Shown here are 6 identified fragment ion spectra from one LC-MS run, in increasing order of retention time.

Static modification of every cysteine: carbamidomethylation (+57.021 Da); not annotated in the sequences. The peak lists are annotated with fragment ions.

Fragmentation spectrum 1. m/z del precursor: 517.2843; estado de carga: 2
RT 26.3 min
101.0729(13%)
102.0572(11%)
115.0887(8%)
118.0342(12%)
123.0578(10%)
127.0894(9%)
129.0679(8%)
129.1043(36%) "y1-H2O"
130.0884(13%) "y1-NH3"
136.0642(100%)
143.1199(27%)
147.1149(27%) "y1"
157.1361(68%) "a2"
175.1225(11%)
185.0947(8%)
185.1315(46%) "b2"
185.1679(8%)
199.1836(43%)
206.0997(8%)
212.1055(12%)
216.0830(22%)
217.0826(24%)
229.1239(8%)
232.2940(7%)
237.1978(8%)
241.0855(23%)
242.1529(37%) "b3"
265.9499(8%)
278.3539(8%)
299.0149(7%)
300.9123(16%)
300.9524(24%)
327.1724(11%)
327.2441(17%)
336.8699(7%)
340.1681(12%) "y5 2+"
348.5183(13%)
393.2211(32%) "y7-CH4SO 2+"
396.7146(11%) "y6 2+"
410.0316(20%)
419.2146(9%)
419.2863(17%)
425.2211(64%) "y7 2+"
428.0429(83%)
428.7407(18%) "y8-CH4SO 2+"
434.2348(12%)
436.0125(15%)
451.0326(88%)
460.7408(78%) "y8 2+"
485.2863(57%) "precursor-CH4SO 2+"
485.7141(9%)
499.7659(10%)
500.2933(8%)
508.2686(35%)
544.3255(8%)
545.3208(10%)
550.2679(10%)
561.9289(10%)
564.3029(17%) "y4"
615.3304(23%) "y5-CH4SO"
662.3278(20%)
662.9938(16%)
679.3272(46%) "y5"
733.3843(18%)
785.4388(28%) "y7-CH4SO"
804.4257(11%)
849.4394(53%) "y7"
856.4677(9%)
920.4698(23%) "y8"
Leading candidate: LAGIDM[+15.9949]NRK (99%)
Monoisotopic mass: 1032.5386 Da; Mass error: +14.9 ppm; Share of listed intensity explained: 43%; Cleavages seen: 6 of 8; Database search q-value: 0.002; From protein: Large ribosomal subunit protein bL20 (rplT, A0A1D2LY64)

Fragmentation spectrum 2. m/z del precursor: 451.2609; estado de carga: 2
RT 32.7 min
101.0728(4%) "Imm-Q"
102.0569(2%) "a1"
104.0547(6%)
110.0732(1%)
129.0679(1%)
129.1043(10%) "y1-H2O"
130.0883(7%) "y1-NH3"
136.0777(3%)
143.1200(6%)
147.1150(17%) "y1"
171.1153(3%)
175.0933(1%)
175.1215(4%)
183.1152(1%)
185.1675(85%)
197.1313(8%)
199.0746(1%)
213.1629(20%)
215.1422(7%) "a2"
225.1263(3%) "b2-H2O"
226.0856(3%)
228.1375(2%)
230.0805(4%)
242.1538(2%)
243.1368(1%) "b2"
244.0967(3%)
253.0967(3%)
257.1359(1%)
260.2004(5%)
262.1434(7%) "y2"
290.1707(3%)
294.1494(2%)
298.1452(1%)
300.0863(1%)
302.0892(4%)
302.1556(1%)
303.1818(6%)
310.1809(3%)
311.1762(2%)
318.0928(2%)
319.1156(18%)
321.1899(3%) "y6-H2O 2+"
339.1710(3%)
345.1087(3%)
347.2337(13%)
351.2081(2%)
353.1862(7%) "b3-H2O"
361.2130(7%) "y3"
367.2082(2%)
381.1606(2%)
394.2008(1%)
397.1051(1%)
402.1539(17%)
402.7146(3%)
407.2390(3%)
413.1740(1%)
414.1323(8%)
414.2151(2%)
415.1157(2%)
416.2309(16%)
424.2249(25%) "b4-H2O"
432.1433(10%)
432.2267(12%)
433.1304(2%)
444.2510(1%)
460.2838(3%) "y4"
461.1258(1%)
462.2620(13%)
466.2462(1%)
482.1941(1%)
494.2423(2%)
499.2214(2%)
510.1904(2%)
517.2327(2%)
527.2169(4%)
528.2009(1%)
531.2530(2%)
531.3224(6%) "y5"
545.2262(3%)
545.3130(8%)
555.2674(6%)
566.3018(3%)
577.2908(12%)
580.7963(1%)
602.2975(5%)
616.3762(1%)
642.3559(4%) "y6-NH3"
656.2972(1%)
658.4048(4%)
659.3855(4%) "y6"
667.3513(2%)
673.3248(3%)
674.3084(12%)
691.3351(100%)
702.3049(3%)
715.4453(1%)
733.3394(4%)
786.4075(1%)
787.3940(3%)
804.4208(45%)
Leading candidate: ELQAVVDK (90%)
Monoisotopic mass: 900.4916 Da; Mass error: +17.3 ppm; Share of listed intensity explained: 17%; Cleavages seen: 6 of 7; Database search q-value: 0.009; From protein: Chaperone protein ClpB (clpB, A0A2X0QM83)
Probable second peptide in the scan: VLNDDSLK, 2+, precursor 452.25. Ions: 213.1629 is b2; 260.2004 is y2; 347.2337 is y3; 462.2620 is y4; 577.2908 is y5; 691.3351 is y6; 804.4208 is y7

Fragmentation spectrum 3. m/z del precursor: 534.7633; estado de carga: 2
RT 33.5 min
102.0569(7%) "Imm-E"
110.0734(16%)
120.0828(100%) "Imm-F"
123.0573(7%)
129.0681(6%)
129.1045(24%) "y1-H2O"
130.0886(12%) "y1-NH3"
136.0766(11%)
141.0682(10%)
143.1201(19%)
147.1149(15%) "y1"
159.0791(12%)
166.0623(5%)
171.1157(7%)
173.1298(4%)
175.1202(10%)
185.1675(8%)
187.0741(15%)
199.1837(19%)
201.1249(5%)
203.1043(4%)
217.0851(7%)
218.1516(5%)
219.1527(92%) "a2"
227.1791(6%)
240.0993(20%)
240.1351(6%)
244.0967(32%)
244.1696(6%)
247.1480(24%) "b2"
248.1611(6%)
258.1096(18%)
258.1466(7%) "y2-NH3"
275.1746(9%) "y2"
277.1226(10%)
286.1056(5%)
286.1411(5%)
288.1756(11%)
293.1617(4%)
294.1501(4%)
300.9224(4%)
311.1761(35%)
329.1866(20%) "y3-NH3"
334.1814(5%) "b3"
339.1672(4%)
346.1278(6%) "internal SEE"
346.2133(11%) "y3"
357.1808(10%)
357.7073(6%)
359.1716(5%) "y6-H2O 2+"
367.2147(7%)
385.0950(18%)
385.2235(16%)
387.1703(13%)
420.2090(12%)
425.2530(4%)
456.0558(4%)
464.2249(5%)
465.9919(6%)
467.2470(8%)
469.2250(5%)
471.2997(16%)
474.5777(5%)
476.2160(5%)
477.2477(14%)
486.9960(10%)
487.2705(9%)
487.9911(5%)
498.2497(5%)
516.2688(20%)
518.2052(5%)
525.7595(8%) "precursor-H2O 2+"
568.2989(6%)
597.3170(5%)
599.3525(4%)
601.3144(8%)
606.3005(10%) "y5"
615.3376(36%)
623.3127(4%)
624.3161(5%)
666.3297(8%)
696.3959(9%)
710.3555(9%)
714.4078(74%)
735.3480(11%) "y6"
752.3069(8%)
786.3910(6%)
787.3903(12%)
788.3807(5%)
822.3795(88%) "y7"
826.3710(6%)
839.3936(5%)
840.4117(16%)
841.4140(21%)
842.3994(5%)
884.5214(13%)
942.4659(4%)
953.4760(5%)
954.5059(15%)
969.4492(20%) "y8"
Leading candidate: VFSEEMAQK (99%)
Monoisotopic mass: 1067.4957 Da; Mass error: +15.2 ppm; Share of listed intensity explained: 36%; Cleavages seen: 7 of 8; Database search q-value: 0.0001; From protein: Ethanolamine ammonia-lyase small subunit (eutC, A0A1D2LYJ2)

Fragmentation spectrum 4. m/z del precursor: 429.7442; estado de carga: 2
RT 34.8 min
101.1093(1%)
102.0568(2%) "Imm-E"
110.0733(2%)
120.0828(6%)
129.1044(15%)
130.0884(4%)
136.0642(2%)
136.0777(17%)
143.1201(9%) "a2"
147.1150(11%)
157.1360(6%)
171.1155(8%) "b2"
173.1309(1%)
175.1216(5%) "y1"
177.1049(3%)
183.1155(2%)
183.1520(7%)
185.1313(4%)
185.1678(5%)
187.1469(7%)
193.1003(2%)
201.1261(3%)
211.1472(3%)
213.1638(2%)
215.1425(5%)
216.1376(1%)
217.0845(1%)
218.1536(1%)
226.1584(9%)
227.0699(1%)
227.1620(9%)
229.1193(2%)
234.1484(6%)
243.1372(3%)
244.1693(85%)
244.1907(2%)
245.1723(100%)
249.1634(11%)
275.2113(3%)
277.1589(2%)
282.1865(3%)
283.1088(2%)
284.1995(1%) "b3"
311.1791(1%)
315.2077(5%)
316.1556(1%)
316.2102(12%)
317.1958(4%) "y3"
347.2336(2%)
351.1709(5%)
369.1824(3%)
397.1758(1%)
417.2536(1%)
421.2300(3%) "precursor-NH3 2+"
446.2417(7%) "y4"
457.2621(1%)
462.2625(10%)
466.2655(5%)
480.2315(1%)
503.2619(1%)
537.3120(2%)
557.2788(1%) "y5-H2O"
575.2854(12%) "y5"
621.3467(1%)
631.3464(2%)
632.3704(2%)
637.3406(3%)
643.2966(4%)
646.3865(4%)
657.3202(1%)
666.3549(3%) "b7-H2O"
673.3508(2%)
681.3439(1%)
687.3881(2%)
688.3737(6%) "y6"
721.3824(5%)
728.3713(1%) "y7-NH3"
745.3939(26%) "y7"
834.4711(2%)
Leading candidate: IGLEEAAR (99%)
Monoisotopic mass: 857.4607 Da; Mass error: +15.3 ppm; Share of listed intensity explained: 17%; Cleavages seen: 6 of 7; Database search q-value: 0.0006; From protein: tRNA(Ile)-lysidine synthase (tilS, A0A1D2LGT6)

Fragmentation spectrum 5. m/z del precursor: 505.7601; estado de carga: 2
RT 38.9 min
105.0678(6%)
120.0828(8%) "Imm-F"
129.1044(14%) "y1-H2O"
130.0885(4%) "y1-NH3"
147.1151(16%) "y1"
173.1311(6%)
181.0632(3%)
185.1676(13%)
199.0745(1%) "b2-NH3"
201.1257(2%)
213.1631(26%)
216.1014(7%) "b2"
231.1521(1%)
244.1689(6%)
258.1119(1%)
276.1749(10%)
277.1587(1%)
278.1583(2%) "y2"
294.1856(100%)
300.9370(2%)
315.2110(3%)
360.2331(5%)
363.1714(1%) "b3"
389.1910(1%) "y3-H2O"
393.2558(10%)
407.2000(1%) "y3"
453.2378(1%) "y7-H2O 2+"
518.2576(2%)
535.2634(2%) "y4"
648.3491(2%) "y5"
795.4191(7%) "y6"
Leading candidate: SQFIQEMK (99%)
Monoisotopic mass: 1009.4903 Da; Mass error: +15.2 ppm; Share of listed intensity explained: 26%; Cleavages seen: 6 of 7; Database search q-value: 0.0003; From protein: DNA topoisomerase 3 (topB, A0A2X0QJF9)

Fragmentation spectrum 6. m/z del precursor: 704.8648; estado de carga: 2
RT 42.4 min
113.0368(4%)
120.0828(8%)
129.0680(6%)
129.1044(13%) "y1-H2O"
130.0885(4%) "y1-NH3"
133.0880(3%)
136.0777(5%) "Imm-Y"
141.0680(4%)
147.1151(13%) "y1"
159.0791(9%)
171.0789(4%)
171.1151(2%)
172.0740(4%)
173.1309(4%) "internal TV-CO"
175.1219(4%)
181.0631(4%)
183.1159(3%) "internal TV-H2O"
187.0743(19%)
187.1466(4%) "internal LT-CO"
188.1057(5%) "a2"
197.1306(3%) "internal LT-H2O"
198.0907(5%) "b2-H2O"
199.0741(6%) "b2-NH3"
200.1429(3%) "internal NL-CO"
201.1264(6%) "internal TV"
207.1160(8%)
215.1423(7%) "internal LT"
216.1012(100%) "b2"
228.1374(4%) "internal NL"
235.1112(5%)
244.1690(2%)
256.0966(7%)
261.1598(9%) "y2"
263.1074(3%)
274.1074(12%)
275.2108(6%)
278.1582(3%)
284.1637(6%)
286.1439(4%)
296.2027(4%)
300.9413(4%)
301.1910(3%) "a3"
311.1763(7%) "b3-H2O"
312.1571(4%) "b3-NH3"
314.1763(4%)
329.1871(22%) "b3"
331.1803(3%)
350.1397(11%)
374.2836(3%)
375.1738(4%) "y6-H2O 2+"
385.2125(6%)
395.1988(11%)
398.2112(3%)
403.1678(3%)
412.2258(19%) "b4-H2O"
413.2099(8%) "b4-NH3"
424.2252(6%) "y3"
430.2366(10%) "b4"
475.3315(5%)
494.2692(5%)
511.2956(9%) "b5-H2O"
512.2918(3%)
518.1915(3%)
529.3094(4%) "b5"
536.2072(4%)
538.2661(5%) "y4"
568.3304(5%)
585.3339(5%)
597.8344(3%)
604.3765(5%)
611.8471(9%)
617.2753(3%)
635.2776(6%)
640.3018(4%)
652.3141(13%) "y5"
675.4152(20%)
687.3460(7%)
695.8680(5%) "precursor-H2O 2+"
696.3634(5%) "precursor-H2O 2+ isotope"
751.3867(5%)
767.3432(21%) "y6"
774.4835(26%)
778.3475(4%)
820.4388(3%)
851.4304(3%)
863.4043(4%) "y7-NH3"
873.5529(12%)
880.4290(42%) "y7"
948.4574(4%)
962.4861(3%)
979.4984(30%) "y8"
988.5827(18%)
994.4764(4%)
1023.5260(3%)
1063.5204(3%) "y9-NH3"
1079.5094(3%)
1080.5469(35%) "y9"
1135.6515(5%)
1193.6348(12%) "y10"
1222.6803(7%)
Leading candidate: TNLTVLDNNYNK (99%)
Monoisotopic mass: 1407.6994 Da; Mass error: +11.1 ppm; Share of listed intensity explained: 56%; Cleavages seen: 10 of 11; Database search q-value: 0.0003

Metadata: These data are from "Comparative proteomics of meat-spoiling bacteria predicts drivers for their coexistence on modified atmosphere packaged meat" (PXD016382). Experimental condition: material: bacterial cells; medium: meat simulation medium; time: exponential growth phase. Proteolytic enzyme: trypsin. For these measurements the instrument was Q Exactive HF-X and fragmentation was done by HCD.